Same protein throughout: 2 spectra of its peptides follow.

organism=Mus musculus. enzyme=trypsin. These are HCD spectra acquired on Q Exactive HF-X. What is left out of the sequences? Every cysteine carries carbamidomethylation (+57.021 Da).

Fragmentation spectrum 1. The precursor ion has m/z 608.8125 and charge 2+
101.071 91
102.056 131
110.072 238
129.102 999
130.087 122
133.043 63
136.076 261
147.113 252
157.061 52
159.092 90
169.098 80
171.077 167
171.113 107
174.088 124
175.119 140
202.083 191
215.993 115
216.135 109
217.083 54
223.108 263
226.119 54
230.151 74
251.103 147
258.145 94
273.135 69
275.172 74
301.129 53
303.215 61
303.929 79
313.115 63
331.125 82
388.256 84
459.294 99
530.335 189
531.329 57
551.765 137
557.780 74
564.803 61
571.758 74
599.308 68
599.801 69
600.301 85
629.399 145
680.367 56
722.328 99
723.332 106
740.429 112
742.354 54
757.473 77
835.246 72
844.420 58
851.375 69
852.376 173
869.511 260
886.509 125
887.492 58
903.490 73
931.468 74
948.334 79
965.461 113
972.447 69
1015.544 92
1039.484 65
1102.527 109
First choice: NSEEQVAALQK (prob. 99%)
Interpreted peaks: 147.11: y_1, 275.17: y_2, 388.26: y_3, 459.29: y_4, 530.34: y_5, 629.40: y_6, 886.51: y_8, 1015.54: y_9, 202.08: b_2, 331.13: b_3, 129.10: y_1-H2O, 130.09: y_1-NH3, 258.15: y_2-NH3, 740.43: y_7-NH3, 313.12: b_3-H2O, 174.09: a_2, 600.30: precursor-NH3²⁺, 101.07: imm Q, 102.06: imm E

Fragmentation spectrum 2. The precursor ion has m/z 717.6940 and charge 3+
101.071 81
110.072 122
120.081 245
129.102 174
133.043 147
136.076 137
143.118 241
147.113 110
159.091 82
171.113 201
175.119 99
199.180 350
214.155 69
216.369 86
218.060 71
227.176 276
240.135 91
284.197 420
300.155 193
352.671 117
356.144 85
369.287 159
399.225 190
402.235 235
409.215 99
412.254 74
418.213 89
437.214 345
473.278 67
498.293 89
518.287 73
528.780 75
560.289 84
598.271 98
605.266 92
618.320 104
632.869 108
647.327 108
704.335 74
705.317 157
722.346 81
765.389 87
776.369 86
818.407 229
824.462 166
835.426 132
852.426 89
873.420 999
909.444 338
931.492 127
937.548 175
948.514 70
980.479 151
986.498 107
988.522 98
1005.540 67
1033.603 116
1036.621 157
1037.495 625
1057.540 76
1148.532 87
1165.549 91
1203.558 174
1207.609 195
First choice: QLEDHVLIGCLPEELEEK (prob. 99%)
Interpreted peaks: 147.11: y_1, 518.29: y_4, 647.33: y_5, 776.37: y_6, 873.42: y_7, 437.21: y_7²⁺, 986.50: y_8, 1203.56: y_10, 722.35: b_6, 835.43: b_7, 418.21: b_7²⁺, 948.51: b_8, 1005.54: b_9, 1165.55: b_10, 129.10: y_1-H2O, 605.27: b_5-H2O, 704.34: b_6-H2O, 705.32: b_6-NH3, 352.67: b_6-H2O²⁺, 818.41: b_7-NH3, 409.22: b_7-H2O²⁺, 931.49: b_8-NH3, 988.52: b_9-NH3, 1148.53: b_10-NH3, 101.07: a_1, 214.16: a_2, 284.20: int. LIG, 356.14: int. PEE, 598.27: int. PEELE, 110.07: imm H, 133.04: imm C(cam)

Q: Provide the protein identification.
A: Golgin subfamily A member 4 (Golga4, Q91VW5).